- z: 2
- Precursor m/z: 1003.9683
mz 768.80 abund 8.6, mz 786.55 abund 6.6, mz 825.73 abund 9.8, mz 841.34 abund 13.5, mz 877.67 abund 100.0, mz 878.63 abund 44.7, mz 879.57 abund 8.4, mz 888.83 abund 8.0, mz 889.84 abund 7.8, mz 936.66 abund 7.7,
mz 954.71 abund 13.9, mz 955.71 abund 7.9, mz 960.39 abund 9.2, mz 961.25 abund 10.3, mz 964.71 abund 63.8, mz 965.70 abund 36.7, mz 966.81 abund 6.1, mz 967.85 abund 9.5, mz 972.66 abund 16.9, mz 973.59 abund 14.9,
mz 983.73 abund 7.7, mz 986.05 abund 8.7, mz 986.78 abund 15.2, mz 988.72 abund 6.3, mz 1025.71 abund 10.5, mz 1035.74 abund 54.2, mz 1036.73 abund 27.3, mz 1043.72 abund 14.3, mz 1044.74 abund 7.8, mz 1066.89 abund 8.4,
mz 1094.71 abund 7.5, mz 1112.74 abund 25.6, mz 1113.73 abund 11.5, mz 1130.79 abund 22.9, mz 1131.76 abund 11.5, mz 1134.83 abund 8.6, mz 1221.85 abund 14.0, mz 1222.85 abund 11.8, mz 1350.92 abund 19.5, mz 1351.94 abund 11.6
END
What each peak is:
* 877.67 = y8
* 964.71 = y9
* 1035.74 = y10
* 1134.83 = y11
* 1221.85 = y12
* 1350.92 = y13
* 825.73 = y16++
* 786.55 = b7
* 972.66 = b9
* 1043.72 = b10
* 1130.79 = b11
* 954.71 = b9-H2O
* 1025.71 = b10-H2O
* 1112.74 = b11-H2O
* 878.63 = y8 isotope
* 955.71 = b9-H2O isotope
* 965.70 = y9 isotope
* 1036.73 = y10 isotope
* 1044.74 = b10 isotope
* 1113.73 = b11-H2O isotope
* 1131.76 = b11 isotope
* 1222.85 = y12 isotope
* 1351.94 = y13 isotope
Rank 1: EDLEGIESVASPGSFQGER - probable
PTMs: none
Molecular formula: C84H131N23O34
Error: -0.4 ppm
Precursor neutral mass: 2005.922 Da
Order not fixed by the main ion series: E1-L3, E4-I6, P12-R19

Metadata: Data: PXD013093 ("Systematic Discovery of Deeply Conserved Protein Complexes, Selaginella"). Source species: Selaginella moellendorffii. Recorded for this sample: run type: fraction series; material: green tissue; extract: native protein extract, size exclusion chromatography; fraction: SEC fraction 26. The digesting enzyme was trypsin. The instrument in this experiment was Orbitrap Fusion Lumos. Fragment tolerance: 0.5 m/z.